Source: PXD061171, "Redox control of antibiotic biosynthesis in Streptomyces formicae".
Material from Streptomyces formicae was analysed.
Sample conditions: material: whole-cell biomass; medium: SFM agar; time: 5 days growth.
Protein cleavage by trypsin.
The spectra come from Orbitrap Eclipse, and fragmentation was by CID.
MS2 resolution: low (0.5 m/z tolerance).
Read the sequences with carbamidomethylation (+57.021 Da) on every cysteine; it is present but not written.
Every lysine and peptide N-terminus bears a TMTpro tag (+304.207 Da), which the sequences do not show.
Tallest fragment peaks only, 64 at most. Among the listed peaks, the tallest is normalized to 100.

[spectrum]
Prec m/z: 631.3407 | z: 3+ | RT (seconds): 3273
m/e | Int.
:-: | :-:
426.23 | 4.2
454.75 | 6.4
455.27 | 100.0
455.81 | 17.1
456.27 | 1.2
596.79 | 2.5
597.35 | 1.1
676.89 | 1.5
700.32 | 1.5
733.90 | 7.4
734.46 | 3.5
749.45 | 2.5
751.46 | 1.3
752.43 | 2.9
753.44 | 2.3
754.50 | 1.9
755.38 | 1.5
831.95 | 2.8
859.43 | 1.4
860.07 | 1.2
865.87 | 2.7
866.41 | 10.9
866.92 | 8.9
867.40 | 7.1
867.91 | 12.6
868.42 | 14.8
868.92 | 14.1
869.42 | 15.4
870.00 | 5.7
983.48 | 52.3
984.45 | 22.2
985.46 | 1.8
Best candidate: GKDPWCNPPGR 99%
Molecular formula: C71[13C]14H132N20[15N]4O22S
Calculated mass: 1891.0020 Da
Error: -0.9 ppm
Intensity explained: 62%
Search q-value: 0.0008
From protein: Glucanase (KY5_2990c, A0A291Q8X3)
Residues the ladder does not order: G1-D3, P4-W5, C6-N7, P8-R11
Fragment assignments:
ion	m/z
b3(2+)	455.27
y8	983.48
y8 iso1	984.45
y7-NH3	869.42
b7(2+)	733.90
y4	426.23
b5(2+)	596.79
y6	700.32